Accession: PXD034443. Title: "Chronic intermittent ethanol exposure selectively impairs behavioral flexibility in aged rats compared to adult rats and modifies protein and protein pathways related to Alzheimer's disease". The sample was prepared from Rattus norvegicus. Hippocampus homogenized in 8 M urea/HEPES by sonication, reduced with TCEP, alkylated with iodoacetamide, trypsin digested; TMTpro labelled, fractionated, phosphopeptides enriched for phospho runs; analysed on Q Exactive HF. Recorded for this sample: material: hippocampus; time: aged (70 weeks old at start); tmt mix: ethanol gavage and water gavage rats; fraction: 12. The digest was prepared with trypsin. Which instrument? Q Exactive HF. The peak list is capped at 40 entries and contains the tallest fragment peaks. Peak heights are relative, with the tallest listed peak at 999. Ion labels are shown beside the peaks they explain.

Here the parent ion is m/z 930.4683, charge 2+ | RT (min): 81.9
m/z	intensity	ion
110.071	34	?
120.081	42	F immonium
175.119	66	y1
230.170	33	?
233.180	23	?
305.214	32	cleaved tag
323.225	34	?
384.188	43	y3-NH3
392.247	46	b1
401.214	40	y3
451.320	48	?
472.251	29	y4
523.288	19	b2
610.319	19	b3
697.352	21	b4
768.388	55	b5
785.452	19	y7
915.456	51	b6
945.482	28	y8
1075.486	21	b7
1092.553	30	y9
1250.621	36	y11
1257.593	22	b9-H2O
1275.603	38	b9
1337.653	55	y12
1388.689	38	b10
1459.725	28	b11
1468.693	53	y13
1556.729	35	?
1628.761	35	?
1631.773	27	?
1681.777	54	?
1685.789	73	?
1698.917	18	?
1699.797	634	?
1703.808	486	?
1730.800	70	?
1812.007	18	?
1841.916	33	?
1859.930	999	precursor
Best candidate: [+304.2071]-SMSSAFC[+57.0215]SLLAPER
Match confidence: 0.99
Other possibilities: -
PTMs: a TMTpro tag on the N-terminus and carbamidomethylation on C7
Theoretical neutral mass: 1858.9242 Da
Error: -1.2 ppm
Bond coverage: 11 of 13
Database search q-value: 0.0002
Taxon: Rattus norvegicus
Observed mass: 1858.922 Da